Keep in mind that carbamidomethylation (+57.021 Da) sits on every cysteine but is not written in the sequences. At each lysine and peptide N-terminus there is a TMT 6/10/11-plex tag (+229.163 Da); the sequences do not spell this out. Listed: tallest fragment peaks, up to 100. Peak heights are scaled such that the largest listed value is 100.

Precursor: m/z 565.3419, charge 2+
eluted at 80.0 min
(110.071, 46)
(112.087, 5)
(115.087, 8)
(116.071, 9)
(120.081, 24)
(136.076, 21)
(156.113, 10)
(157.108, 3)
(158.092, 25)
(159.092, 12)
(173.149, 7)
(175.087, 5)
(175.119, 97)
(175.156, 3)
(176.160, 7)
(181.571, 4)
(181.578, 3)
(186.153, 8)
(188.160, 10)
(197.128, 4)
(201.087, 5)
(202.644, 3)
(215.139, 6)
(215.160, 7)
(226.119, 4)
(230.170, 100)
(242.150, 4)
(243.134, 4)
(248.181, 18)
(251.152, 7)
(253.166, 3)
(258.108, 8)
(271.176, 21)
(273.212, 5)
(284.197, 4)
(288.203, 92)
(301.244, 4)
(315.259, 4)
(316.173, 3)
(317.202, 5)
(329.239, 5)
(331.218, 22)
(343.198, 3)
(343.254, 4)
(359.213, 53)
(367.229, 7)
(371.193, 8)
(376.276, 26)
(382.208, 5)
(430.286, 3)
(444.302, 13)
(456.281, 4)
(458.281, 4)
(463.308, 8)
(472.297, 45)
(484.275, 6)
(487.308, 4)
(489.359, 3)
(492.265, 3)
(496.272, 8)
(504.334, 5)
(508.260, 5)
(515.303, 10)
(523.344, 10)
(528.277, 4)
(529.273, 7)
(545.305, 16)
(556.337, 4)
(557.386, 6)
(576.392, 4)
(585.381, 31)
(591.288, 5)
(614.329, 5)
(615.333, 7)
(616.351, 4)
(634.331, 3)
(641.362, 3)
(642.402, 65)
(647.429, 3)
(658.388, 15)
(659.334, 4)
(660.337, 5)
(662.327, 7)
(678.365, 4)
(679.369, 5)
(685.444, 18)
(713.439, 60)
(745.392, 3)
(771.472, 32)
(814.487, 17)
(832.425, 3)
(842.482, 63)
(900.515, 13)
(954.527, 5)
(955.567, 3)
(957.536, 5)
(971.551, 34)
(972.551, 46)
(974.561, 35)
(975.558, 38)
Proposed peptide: ELLGAELR, probability 99%
Modifications: only the fixed ones | Calculated mass: 1128.6706 Da | Mass error: -1.2 ppm | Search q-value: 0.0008 | Measured neutral mass: 1128.669 Da | Residues the ladder does not order: none
Ion assignments: 112.087 [R-NH3 immonium] | 157.108 [y1-H2O] | 158.092 [y1-NH3] | 175.119 [y1] | 201.087 [int. AE] | 215.139 [int. EL-CO] | 230.170 [intact tag] | 242.150 [int. LGA] | 243.134 [int. EL] | 258.108 [int. GAE] | 271.176 [y2-NH3] | 284.197 [int. LLG] | 288.203 [y2] | 331.218 [a1] | 359.213 [b1] | 371.193 [int. LGAE] | 444.302 [a2] | 472.297 [b2] | 528.277 [y5-NH3] | 545.305 [y5] | 556.337 [parent-H2O(2+)] | 557.386 [a3] | 585.381 [b3] | 641.362 [y6-NH3] | 642.402 [b4] | 658.388 [y6] | 685.444 [a5] | 713.439 [b5] | 771.472 [y7] | 814.487 [a6] | 842.482 [b6] | 955.567 [b7]

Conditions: The sample derives from Mus musculus. Recorded for this sample: strain: C57BL/6J background; material: hippocampus; time: postnatal day 20; extract: total proteome (phospho-enrichment flow-through), high-pH reversed-phase fraction; tmt mix: 5 control and 5 Ndr1/2 double knockout hippocampi; fraction: high-pH fraction 4. Proteins were proteolysed with trypsin. Fragmentation by HCD; spectra measured on Orbitrap Eclipse.